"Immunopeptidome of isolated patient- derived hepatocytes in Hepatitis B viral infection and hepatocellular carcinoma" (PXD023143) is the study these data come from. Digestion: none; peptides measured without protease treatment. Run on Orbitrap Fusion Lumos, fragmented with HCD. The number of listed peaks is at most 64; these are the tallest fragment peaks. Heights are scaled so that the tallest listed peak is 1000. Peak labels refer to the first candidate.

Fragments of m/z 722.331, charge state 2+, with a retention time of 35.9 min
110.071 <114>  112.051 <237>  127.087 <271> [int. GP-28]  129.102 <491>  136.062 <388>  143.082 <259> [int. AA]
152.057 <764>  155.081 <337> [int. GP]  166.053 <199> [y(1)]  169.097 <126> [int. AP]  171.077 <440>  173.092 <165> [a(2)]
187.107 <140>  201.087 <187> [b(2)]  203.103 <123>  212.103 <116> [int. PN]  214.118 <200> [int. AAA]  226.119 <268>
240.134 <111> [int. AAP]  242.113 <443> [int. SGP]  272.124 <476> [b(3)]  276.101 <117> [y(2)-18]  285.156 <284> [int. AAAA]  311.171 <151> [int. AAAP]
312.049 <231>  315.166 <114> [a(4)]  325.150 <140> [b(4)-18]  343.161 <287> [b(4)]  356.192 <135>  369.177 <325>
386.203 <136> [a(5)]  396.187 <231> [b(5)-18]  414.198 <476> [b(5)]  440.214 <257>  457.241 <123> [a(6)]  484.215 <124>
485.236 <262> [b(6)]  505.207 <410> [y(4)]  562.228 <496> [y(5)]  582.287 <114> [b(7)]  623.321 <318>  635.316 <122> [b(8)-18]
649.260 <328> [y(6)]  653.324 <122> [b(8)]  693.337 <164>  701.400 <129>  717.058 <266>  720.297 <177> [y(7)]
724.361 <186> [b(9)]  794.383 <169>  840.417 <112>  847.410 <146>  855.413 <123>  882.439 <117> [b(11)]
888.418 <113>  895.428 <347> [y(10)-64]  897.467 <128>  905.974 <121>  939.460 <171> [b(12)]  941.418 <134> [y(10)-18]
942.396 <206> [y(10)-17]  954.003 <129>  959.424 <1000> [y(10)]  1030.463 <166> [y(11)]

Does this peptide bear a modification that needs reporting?
Affirmative: oxidation on M16.

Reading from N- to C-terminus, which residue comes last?
Methionine (M)

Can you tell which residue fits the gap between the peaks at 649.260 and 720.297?
Gap of 71.037 observed, consistent with residue mass 71.037 for alanine (A).

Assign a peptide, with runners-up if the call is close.
AEAAAAPAAASGPNQM(+15.99) (prob. 99%)

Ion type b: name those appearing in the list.
b2, b3, b4, b5, b6, b7, b8, b9, b11 and b12.

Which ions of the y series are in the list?
y1, y4, y5, y6, y7, y10 and y11.

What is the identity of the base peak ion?
m/z 959.424, ion y(10), the last 10 residues (PAAASGPNQM), charge 1+.

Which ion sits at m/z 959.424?
m/z 959.424 = y(10); the last 10 residues (PAAASGPNQM), charge 1+.